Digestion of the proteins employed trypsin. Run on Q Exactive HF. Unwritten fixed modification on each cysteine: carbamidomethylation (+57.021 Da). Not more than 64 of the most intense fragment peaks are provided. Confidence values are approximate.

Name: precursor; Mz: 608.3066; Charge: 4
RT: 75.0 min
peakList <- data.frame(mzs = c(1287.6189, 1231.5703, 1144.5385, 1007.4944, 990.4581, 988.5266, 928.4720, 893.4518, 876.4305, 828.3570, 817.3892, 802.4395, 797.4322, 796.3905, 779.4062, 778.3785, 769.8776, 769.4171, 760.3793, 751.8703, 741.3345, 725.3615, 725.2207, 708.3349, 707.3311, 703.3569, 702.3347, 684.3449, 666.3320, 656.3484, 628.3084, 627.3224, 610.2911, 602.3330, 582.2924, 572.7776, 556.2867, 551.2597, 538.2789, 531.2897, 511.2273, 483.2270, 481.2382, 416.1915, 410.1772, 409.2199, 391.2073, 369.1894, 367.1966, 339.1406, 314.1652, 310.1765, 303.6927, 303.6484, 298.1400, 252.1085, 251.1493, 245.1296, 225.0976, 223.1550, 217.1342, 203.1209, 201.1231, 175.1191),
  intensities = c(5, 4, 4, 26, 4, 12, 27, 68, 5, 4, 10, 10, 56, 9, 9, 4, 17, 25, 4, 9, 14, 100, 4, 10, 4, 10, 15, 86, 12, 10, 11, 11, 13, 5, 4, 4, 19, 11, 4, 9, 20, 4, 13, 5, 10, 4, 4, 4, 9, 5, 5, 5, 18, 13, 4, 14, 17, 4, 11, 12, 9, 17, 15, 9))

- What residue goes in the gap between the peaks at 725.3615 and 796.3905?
  Difference 71.0290, in line with alanine (A) (residue mass 71.0371).

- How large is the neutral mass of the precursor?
  2429.197 Da, calculated as (m/z − 1.00728) × 4.

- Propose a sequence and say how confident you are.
  HLGTFAGIMVTASHNPAPFNGYK, 99%

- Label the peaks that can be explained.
  m/z 310.1765: y2 +YK
m/z 367.1966: y3 +G
m/z 481.2382: y4 +N
m/z 628.3084: y5 +F
m/z 725.3615: y6 +P
m/z 796.3905: y7 +A
m/z 893.4518: y8 +P
m/z 1007.4944: y9 +N
m/z 1144.5385: y10 +H
m/z 572.7776: y10 2+
m/z 1231.5703: y11 +S
m/z 702.3347: y13 2+ +TA
m/z 751.8703: y14 2+ +V
m/z 817.3892: y15 2+ +M
m/z 251.1493: b2 +HL
m/z 409.2199: b4 +GT
m/z 556.2867: b5 +F
m/z 627.3224: b6 +A
m/z 314.1652: b6 2+
m/z 684.3449: b7 +G
m/z 797.4322: b8 +I
m/z 928.4720: b9 +M
m/z 708.3349: y6-NH3
m/z 876.4305: y8-NH3
m/z 990.4581: y9-NH3
m/z 391.2073: b4-H2O
m/z 538.2789: b5-H2O
m/z 666.3320: b7-H2O
m/z 779.4062: b8-H2O
m/z 703.3569: b14-H2O 2+
m/z 760.3793: b15-H2O 2+
m/z 223.1550: a2
m/z 656.3484: a7
m/z 201.1231: int(VT)
m/z 217.1342: int(IM-CO)
m/z 225.0976: int(SH)
m/z 245.1296: int(IM)
m/z 252.1085: int(HN)
m/z 339.1406: int(SHN)
m/z 410.1772: int(ASHN)
m/z 416.1915: int(PFNG)

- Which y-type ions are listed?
  y2, y3, y4, y5, y6, y7, y8, y9, y10, y11, y13, y14 and y15.